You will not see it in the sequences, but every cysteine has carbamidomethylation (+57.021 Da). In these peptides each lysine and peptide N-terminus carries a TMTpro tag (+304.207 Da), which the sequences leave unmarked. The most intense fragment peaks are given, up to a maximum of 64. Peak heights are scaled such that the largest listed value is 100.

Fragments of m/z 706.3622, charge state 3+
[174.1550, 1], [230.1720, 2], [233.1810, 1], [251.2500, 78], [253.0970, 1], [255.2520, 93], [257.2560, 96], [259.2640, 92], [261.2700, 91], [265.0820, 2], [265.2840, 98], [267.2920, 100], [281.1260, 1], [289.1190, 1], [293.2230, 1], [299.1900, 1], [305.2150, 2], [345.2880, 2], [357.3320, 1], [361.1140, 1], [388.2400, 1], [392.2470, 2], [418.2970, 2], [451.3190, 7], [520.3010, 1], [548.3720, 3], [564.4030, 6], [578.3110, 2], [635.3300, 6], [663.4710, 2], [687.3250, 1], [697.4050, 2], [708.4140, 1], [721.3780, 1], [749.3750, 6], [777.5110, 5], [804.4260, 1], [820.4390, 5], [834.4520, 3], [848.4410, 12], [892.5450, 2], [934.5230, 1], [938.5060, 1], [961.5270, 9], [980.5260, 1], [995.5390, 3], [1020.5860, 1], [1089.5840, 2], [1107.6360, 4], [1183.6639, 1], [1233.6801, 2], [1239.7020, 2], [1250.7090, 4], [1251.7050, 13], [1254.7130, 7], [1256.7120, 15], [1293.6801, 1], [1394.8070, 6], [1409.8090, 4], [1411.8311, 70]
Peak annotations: y_1 +K (451.3190), y_2 +P (548.3720), y_3 +C (708.4140), b_3 +TGD (578.3110), y_9-H2O (1233.6801), whole tag (305.2150)
Top hit: TGDCQAGSLQSCPK
Certainty: 50%

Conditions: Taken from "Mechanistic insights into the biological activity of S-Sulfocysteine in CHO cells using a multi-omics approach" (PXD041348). Sample: Cricetulus griseus. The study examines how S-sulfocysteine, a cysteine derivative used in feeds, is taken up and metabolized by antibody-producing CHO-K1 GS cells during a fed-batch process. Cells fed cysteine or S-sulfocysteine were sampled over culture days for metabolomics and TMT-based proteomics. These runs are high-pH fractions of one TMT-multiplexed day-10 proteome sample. Recorded for this sample: run type: fraction series; strain: CHO-K1 GS; material: cells; extract: tryptic peptides, high pH reversed-phase fraction; fraction: fraction 2. Enzymatic digestion was performed using trypsin. Mass spectrometer used: timsTOF Pro.